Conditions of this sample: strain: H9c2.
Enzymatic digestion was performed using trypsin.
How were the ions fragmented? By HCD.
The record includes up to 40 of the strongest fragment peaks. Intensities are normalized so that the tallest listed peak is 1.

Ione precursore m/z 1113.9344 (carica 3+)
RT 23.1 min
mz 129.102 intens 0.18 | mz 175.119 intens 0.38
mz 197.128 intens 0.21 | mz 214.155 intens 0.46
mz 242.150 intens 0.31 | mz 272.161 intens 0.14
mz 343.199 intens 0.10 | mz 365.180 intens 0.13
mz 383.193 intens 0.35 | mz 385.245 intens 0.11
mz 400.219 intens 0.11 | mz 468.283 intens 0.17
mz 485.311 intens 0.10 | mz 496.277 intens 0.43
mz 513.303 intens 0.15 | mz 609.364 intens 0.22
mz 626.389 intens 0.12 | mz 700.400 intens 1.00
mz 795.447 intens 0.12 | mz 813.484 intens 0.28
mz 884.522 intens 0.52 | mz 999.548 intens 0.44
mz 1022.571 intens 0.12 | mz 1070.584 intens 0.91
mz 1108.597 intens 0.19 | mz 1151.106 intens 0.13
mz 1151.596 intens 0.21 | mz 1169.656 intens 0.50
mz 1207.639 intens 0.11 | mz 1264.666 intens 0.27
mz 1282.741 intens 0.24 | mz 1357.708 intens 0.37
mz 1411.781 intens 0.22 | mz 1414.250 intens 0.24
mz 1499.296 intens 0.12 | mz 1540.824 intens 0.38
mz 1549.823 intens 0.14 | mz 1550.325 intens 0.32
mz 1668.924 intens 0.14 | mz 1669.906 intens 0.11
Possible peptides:
  QLTGLLWNLSSTDELKEELVADALPVLTDR, high, 99%
PTMs: none | Molecular formula: C148H243N37O50 | Theoretical neutral mass: 3338.7610 Da | Precursor mass error: +6.1 ppm | Bond coverage: 19 of 29 | Measured neutral mass: 3338.781 Da | Residues whose order the peaks leave open: Q1-L2, S10-L15, P25-D29
Matched peaks: y1 = 175.119; internal PV = 197.128; a2 = 214.155; b2 = 242.150; internal LTG = 272.161; b3 = 343.199; b4-NH3 = 383.193; internal LTGL = 385.245; b4 = 400.219; a5 = 485.311; b5-NH3 = 496.277; b5 = 513.303; b6-NH3 = 609.364; b6 = 626.389; y6 = 700.400; b7-NH3 = 795.447; y7 = 813.484; y8 = 884.522; y9 = 999.548; b9-NH3 = 1022.571; y10 = 1070.584; y21++ = 1151.106; y11 = 1169.656; y22++ = 1207.639; y23++ = 1264.666; y12 = 1282.741; y24++ = 1357.708; y13 = 1411.781; y25++ = 1414.250; y27++ = 1499.296; y14 = 1540.824; y28++ = 1549.823; y28++ M+1 = 1550.325; y15 = 1668.924